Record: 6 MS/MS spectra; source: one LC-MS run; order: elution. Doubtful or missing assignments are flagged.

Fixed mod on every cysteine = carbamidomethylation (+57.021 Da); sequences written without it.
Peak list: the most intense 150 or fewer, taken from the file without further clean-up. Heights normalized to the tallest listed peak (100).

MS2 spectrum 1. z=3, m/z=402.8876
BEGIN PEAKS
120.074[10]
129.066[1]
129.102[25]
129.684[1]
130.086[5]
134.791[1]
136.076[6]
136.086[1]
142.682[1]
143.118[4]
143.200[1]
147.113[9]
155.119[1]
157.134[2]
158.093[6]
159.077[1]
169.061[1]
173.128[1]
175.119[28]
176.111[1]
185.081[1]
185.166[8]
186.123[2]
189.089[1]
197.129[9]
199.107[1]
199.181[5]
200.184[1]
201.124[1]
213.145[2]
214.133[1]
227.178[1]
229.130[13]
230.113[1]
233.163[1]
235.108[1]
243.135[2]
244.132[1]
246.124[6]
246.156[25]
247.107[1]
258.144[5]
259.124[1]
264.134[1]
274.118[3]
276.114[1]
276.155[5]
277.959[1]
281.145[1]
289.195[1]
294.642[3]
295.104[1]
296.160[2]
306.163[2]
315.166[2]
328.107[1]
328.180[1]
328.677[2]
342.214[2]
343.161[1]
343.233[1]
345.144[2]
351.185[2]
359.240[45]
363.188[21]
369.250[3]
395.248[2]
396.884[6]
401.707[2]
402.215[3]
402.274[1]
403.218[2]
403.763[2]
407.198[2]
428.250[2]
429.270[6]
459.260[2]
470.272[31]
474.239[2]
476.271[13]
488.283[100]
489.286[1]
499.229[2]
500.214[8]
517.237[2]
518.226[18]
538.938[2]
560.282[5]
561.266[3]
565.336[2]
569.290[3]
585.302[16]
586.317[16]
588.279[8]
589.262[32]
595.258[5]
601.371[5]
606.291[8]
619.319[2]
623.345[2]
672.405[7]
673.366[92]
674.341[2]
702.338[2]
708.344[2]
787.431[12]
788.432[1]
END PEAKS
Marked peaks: 175.119 is y(1), 246.156 is y(2), 359.240 is y(3), 488.283 is y(4), 601.371 is y(5), 672.405 is y(6), 787.431 is y(7), 606.291 is b(5), 158.093 is y(1)-NH3, 229.130 is y(2)-NH3, 342.214 is y(3)-NH3, 470.272 is y(4)-H2O, 274.118 is b(2)-H2O, 517.237 is b(4)-H2O, 518.226 is b(4)-NH3, 259.124 is b(4)-H2O++, 588.279 is b(5)-H2O, 589.262 is b(5)-NH3, 294.642 is b(5)-H2O++, 351.185 is b(6)-H2O++, 264.134 is a(2), 396.884 is prec-H2O+++, 243.135 is int IE, 244.132 is int KD, 315.166 is int KDA, 428.250 is int KDAI, 136.076 is Imm-Y, 489.286 is y(4) M+1, 788.432 is y(7) M+1
Leading candidate: QYKDAIEIAR (0.99)

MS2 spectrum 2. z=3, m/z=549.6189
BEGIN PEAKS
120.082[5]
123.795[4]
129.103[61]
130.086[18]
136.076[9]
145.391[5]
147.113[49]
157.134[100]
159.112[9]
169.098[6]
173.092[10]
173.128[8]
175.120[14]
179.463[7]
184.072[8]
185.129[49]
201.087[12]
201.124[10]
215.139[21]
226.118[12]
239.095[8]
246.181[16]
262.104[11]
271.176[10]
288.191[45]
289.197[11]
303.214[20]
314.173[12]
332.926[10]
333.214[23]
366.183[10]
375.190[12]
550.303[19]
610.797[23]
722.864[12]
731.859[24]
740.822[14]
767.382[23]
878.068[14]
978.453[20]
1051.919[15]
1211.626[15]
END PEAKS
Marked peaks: 147.113 is y(1), 246.181 is y(2), 333.214 is y(3), 978.453 is y(8), 610.797 is y(10)++, 731.859 is y(12)++, 767.382 is y(13)++, 185.129 is b(2), 314.173 is b(3), 129.103 is y(1)-H2O, 130.086 is y(1)-NH3, 215.139 is y(4)-NH3++, 722.864 is y(12)-H2O++, 157.134 is a(2), 173.092 is int AE-CO, 173.128 is int IS-CO, 201.087 is int AE, 201.124 is int IS
Leading candidate: LAEINKCENEISVK (0.99)

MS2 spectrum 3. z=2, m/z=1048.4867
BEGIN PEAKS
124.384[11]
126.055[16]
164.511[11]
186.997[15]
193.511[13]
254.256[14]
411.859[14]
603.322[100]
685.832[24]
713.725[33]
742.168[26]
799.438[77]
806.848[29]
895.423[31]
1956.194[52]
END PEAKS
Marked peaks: no ion series assigned
Leading candidate: no confident match

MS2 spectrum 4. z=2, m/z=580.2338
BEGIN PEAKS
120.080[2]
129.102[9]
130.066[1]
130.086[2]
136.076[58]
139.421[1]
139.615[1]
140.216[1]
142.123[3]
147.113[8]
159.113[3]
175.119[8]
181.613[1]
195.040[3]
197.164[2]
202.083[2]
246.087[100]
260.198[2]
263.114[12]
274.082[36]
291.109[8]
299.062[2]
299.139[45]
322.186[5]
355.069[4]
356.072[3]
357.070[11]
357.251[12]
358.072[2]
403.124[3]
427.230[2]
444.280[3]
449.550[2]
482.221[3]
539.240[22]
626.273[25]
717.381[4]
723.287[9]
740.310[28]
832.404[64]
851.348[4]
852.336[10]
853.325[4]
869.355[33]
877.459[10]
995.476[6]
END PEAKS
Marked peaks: no ion series assigned
Leading candidate: no peptide assigned

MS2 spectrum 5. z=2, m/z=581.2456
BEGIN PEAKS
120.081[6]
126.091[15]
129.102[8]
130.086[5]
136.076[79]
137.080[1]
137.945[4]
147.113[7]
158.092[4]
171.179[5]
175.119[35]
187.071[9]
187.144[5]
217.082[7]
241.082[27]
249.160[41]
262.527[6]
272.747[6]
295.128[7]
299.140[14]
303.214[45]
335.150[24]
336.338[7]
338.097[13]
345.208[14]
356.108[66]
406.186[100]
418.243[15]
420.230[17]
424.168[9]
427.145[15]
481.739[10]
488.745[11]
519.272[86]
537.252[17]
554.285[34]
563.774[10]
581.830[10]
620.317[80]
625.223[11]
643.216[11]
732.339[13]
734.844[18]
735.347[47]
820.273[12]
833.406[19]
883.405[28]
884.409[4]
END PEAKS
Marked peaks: no ion series assigned
Leading candidate: no peptide assigned

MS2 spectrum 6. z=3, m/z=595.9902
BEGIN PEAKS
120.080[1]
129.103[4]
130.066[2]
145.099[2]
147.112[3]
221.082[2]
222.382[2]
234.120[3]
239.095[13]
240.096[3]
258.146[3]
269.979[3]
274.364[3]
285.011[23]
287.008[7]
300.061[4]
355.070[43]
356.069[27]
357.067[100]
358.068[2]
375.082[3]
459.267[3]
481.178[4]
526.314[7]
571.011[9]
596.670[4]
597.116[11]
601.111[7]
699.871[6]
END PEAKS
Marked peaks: no ion series assigned
Leading candidate: no peptide assigned

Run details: Sample origin: Plasmodium falciparum 3D7. The study tests how inhibiting N-myristoyltransferase with IMP-1002 during schizogony affects protein myristoylation in synchronized blood-stage Plasmodium falciparum. Parasites were metabolically labelled with the myristic acid analogue YnMyr for 11 hours (34 to 45 hours post-invasion) in the presence of IMP-1002 or DMSO. Labelled proteins were click-tagged, enriched on neutravidin and quantified label-free, with 3 biological replicates each injected 3 times. Sample details: strain: 3D7; material: schizont-stage parasites (saponin-lysed infected erythrocytes); treatment: vehicle (DMSO); time: 11 hours labelling, 34 to 45 hours post-invasion; medium: RPMI 1640 with Albumax II; extract: YnMyr-labelled proteins, neutravidin enriched. Proteins were proteolysed with trypsin. What were the spectra measured on? Q Exactive.